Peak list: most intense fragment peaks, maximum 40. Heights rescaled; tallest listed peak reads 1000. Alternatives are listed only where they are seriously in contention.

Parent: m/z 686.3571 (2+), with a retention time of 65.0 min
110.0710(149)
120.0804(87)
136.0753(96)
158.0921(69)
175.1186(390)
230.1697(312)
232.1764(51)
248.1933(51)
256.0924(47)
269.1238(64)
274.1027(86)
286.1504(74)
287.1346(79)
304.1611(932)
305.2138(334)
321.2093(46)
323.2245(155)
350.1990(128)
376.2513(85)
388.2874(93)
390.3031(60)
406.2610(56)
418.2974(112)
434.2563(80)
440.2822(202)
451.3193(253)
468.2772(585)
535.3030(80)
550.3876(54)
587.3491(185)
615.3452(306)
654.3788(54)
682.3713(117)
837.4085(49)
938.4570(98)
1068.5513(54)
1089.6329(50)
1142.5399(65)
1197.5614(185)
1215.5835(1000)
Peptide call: [TMTpro]-ETFLSADER
Probability: 0.99
Modifications: a TMTpro tag on the N-terminus
Formula: C53[13C]7H95N13[15N]2O21
Error: -0.4 ppm
Explained intensity: 39%
Bonds covered: 5 of 8
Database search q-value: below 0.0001
Protein match: Phosphoinositide 3-kinase regulatory subunit 4 (Pik3r4, Q8VD65)
Residues: 334-342
Species: Mus musculus
Measured neutral mass: 1370.700 Da
Matched peaks: {"120.0804": "imm. F", "158.0921": "y1-NH3", "175.1186": "y1", "256.0924": "int SAD-H2O", "274.1027": "int SAD", "286.1504": "y2-H2O", "287.1346": "y2-NH3", "304.1611": "y2", "305.2138": "cleaved tag", "406.2610": "a1", "434.2563": "b1", "535.3030": "b2", "654.3788": "a3", "682.3713": "b3", "837.4085": "y7", "938.4570": "y8", "1068.5513": "b7"}

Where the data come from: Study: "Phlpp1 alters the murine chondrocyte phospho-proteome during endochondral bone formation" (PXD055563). The specimen is from Mus musculus. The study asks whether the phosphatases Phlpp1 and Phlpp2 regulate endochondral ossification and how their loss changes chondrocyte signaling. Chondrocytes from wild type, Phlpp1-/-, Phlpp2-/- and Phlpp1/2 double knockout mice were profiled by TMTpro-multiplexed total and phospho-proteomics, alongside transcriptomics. Sample conditions: material: chondrocytes; extract: total protein (unenriched); fraction: 05. Digestion protease: trypsin. The mass spectrometer used for acquisition was Orbitrap Fusion Lumos.